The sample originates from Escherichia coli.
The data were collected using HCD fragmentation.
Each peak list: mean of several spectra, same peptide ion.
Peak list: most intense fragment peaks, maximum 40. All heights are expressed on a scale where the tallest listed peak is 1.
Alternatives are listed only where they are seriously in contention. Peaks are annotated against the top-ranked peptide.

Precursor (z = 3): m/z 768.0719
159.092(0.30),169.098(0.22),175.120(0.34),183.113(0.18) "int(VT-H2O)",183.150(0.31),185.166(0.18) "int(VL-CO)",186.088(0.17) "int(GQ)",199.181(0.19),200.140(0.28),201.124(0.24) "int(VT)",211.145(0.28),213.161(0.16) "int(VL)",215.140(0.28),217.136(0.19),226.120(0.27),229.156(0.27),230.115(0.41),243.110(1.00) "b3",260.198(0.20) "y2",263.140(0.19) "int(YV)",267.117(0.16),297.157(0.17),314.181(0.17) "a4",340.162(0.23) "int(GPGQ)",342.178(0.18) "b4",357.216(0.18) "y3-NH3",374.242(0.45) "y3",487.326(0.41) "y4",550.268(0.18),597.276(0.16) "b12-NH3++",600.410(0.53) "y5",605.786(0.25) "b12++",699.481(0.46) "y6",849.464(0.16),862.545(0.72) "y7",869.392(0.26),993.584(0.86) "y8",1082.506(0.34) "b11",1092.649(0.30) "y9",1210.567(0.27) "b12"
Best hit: GGQVTYHGPGQQVMYVLLNLK
Posterior probability: 99%
Other contenders: nothing close
Modified residues: none
Backbone bonds with an ion: 11 of 20
Species: Escherichia coli